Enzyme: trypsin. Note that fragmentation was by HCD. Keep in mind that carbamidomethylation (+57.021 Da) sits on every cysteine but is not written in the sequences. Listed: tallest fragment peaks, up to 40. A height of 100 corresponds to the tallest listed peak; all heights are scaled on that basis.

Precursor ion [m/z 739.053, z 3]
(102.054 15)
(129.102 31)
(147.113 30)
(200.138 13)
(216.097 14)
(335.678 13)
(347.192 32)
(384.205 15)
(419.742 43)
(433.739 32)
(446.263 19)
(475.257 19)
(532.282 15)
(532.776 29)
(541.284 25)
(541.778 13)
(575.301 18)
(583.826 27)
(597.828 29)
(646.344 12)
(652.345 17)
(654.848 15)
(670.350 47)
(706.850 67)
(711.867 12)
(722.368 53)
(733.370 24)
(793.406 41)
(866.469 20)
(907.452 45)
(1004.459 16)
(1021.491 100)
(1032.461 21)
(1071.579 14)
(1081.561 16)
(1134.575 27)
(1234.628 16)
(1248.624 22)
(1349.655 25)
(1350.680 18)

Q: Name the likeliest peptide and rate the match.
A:
  (ac)-LRKDDPVTNLNNAFEVAEK [99%]

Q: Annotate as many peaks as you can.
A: 147.113 = y1; 347.192 = y3; 446.263 = y4; 575.301 = y5; 722.368 = y6; 793.406 = y7; 907.452 = y8; 1021.491 = y9; 1134.575 = y10; 1248.624 = y11; 1349.655 = y12; 670.350 = b5; 335.678 = b5(2+); 384.205 = b6(2+); 866.469 = b7; 433.739 = b7(2+); 1081.561 = b9; 541.284 = b9(2+); 597.828 = b10(2+); 654.848 = b11(2+); 711.867 = b12(2+); 129.102 = y1-18; 1004.459 = y9-17; 652.345 = b5-18; 475.257 = b8-18(2+); 532.282 = b9-18(2+); 532.776 = b9-17(2+); 733.370 = precursor-17(3+); 216.097 = int(TN); 102.054 = immonium E

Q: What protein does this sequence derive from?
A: Alpha-actinin-4 (ACTN4, O43707), residues 215 to 233.